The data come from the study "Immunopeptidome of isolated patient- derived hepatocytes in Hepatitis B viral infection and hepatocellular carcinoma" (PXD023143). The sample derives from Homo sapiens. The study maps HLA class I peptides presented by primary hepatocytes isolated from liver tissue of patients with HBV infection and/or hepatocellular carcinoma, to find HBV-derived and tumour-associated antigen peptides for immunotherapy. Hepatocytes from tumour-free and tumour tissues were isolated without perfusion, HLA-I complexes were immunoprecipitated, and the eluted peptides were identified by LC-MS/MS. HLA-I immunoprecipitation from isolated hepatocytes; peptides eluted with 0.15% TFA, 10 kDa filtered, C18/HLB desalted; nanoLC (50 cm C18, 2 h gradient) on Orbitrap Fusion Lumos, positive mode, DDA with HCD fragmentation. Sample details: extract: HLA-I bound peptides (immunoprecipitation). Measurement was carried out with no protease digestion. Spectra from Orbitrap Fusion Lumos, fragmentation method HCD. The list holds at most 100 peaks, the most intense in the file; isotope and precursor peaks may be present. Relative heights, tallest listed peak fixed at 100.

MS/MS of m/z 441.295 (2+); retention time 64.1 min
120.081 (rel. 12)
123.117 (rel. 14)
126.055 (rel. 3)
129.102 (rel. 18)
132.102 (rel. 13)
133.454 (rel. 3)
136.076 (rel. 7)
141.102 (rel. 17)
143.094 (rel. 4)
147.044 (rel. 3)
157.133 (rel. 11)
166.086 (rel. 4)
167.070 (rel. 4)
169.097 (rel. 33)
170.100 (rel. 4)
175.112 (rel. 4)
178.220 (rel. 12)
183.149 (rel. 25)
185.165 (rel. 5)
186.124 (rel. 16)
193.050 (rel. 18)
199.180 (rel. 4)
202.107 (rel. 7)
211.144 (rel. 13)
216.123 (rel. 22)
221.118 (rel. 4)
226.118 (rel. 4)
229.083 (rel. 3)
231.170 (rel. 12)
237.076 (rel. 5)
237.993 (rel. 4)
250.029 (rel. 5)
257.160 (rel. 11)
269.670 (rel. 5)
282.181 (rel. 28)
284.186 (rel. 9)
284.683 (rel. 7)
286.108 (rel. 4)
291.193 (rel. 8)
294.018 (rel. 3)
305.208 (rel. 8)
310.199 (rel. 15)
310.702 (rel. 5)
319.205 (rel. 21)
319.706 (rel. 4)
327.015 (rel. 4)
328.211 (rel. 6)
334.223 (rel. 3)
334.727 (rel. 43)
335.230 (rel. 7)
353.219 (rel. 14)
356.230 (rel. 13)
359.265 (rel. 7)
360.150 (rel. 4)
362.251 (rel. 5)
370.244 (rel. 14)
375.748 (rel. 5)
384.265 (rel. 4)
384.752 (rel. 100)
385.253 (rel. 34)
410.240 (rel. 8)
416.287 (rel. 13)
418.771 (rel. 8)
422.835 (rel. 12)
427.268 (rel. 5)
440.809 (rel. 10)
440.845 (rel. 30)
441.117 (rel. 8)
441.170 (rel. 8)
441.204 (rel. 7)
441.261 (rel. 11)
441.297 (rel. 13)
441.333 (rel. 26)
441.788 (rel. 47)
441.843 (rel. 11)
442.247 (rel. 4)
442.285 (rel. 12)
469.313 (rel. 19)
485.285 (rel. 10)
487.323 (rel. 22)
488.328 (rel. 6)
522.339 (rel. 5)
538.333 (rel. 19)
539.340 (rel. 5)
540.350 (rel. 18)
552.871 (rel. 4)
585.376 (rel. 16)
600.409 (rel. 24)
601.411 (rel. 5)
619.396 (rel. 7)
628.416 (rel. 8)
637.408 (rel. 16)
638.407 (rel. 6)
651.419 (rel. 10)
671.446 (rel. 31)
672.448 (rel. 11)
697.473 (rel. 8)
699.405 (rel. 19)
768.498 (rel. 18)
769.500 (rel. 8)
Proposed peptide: IPALAGKVL
Probability correct: 99%
Other candidates: none in contention
PTMs: none
Elemental formula: C42H76N10O10
Calculated monoisotopic mass: 880.5746 Da
Explained intensity: 39%
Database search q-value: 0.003
Neutral mass: 880.575 Da
Matched peaks: 132.102 y1, 183.149 a2, 211.144 b2, 231.170 y2, 257.160 internal AGK, 282.181 b3, 353.219 internal PALA, 356.230 internal AGKV, 359.265 y3, 370.244 internal LAGK, 375.748 b8^2+, 384.752 y8^2+, 385.253 y8^2+ 13C, 410.240 internal PALAG, 416.287 y4, 441.297 prec^2+, 487.323 y5, 488.328 y5 13C, 538.333 internal PALAGK, 539.340 internal PALAGK 13C, 600.409 y6, 601.411 y6 13C, 651.419 b7, 671.446 y7, 672.448 y7 13C, 768.498 y8, 769.500 y8 13C